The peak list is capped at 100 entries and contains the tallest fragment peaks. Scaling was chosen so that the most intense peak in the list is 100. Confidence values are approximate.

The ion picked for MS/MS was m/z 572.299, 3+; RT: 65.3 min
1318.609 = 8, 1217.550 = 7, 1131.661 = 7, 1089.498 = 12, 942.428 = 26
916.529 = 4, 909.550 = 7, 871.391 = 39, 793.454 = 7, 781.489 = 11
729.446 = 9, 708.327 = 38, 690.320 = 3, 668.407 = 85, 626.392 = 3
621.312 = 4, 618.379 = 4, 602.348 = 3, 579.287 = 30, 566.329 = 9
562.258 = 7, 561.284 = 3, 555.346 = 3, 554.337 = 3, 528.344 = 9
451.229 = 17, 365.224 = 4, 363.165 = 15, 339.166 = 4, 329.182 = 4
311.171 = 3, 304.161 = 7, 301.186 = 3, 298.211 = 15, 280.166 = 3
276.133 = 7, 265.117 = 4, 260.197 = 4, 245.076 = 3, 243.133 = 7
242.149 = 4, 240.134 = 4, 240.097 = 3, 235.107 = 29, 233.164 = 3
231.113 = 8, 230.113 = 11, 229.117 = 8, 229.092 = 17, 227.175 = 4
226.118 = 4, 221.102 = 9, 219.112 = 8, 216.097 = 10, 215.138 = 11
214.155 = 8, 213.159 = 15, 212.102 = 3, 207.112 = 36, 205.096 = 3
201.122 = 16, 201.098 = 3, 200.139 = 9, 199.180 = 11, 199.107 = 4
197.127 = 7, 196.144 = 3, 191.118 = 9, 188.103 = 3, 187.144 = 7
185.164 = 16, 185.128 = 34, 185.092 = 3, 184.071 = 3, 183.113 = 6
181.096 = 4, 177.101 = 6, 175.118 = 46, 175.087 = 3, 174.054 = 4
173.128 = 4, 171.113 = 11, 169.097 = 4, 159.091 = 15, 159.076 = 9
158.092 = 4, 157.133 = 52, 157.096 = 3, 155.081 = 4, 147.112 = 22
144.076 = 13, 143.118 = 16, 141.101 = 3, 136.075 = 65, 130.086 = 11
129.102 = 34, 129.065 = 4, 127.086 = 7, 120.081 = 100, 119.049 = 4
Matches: {"ALLVTGAFAYEQFER": "99%"}
Modified residues: none
Monoisotopic mass: 1713.8726 Da
Explained intensity: 58%
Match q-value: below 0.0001
From protein: NmrA-like domain-containing protein (PTTT1_LOCUS7629, A0A8J9S3J2)
Location: 78-92
Observed mass: 1713.875 Da
Ions assigned:
F immonium 120.081
GA internal 129.065
Y immonium 136.075
a(2) 157.133
y(1)-NH3 158.092
TG internal 159.076
VT-CO internal 173.128
y(1) 175.118
VT-H2O internal 183.113
b(2) 185.128
LV-CO internal 185.164
AF-CO internal 191.118
LL-CO internal 199.180
VT internal 201.122
AY-CO internal 207.112
TGA-H2O internal 212.102
LV internal 213.159
AF internal 219.112
y(3)++ 226.118
LL internal 227.175
TGA internal 230.113
AY internal 235.107
QF internal 276.133
b(3) 298.211
y(2) 304.161
VTGA internal 329.182
y(3) 451.229
b(6) 555.346
y(4)-NH3 562.258
y(4) 579.287
b(7) 626.392
y(5)-H2O 690.320
y(5) 708.327
y(6) 871.391
y(7) 942.428
y(8) 1089.498
y(10) 1217.550
y(11) 1318.609

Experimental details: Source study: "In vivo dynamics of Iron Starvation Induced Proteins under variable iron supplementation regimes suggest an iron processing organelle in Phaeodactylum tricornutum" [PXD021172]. Sample species: Phaeodactylum tricornutum. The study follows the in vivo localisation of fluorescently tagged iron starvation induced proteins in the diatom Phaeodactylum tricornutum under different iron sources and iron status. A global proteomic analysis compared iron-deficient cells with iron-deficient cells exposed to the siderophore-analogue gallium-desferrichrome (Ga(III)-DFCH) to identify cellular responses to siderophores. The peptides come from proteins digested with trypsin. Analysis was carried out on Q Exactive Plus.